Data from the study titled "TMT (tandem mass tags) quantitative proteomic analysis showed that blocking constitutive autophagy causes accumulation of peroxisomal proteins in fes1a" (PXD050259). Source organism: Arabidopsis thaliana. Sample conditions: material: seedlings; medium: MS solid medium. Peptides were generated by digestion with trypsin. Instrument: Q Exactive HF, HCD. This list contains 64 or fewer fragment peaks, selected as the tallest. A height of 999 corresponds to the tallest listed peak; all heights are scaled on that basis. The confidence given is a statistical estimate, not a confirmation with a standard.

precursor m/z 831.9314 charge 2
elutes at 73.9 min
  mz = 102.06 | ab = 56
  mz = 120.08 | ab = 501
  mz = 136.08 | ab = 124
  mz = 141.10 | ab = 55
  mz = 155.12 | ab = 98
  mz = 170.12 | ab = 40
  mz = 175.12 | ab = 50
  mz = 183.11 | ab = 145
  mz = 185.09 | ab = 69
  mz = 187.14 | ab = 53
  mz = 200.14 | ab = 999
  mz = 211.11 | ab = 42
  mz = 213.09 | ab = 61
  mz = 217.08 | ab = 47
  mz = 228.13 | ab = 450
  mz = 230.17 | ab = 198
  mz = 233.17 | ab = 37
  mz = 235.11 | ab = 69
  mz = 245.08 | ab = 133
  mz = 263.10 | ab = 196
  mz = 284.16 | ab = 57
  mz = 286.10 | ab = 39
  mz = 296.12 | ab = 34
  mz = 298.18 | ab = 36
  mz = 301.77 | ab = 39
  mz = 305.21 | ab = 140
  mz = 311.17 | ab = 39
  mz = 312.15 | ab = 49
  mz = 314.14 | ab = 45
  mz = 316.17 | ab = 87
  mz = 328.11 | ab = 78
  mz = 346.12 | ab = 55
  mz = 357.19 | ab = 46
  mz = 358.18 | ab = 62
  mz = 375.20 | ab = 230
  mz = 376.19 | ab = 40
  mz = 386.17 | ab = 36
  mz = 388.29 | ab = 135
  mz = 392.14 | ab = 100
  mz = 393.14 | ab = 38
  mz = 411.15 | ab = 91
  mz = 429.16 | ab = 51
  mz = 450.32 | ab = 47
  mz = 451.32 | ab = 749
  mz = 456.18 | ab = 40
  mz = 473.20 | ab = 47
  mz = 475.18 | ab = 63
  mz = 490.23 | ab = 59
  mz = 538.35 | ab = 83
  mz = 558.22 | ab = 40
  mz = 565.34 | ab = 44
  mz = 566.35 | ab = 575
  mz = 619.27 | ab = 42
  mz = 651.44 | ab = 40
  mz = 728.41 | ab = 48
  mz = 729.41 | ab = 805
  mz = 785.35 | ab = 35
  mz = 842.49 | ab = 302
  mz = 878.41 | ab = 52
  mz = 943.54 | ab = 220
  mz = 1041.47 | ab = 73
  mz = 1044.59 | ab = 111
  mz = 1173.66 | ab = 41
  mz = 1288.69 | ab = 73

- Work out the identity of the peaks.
  imm E: 102.06
imm F: 120.08
imm Y: 136.08
a2+: 200.14
b2-NH3+: 211.11
internal-DE-CO: 217.08
b2+: 228.13
internal-FD-CO: 235.11
internal-DE: 245.08
internal-FD: 263.10
whole tag: 305.21
internal-DET-H2O: 328.11
internal-DET: 346.12
b3-H2O+: 357.19
b3-NH3+: 358.18
b3+: 375.20
internal-LFD: 376.19
internal-FDE: 392.14
y1+: 451.32
b4-NH3+: 473.20
b4+: 490.23
y2+: 566.35
b5+: 619.27
y3+: 729.41
y4+: 842.49
y5+: 943.54
y6+: 1044.59

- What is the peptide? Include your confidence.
  1. NLFDETTLYDK[+304.2071] (confidence 99%)